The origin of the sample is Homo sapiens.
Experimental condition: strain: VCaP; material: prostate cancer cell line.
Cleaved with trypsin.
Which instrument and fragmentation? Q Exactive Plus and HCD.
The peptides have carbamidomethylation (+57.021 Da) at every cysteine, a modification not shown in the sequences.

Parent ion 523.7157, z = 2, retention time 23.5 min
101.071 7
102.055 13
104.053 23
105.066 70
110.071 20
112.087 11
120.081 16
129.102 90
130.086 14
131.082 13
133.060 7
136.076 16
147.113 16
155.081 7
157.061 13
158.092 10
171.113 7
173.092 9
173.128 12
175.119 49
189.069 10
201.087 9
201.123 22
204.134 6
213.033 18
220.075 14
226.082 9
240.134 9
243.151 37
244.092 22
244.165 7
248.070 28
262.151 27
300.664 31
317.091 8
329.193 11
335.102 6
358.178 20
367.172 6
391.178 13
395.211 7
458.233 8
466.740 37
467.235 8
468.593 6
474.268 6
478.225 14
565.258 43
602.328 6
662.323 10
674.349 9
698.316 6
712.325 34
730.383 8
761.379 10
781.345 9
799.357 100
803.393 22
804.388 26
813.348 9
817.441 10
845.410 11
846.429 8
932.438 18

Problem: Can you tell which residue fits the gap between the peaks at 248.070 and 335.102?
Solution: The gap is 87.032, which matches serine (S), residue mass 87.032.

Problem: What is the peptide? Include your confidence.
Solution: SCSFSSESR
Probability: 0.99

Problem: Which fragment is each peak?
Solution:
175.12  y_1
262.15  y_2
478.23  y_4
565.26  y_5
712.33  y_6
799.36  y_7
248.07  b_2
335.10  b_3
158.09  y_1-NH3
781.35  y_7-H2O
391.18  y_7-H2O²⁺
317.09  b_3-H2O
220.08  a_2
102.06  imm(E)
112.09  imm(R-NH3)
120.08  imm(F)

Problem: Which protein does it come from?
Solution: DENN domain-containing protein 4C (DENND4C, Q5VZ89), residues 1044 to 1052.